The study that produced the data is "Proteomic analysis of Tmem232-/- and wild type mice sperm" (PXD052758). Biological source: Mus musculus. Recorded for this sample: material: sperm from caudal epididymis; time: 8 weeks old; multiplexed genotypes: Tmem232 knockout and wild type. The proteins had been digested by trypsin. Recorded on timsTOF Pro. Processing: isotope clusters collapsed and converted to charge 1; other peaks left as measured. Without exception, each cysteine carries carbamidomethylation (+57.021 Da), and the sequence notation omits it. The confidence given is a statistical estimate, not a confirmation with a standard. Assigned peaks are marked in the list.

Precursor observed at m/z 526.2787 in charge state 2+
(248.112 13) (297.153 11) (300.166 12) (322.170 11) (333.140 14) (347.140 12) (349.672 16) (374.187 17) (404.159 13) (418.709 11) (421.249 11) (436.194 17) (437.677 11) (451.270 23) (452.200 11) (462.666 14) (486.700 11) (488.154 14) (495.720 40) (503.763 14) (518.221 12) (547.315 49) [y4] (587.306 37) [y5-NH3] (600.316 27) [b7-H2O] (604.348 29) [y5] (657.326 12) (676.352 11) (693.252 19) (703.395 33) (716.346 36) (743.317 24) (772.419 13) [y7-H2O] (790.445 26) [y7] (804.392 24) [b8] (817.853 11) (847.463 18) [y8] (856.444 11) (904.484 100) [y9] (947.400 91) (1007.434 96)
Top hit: FGGSVGLWTK
Confidence: very high, 99%
Modified residues: none
Calculated mass: 1050.5498 Da
Mass error: -6.6 ppm
Explained intensity: 33%
Backbone bonds with an ion: 6 of 9
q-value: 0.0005
Source protein: Olfactomedin-like 3 (Olfml3, A0A0R4J086)
Protein positions: 151-160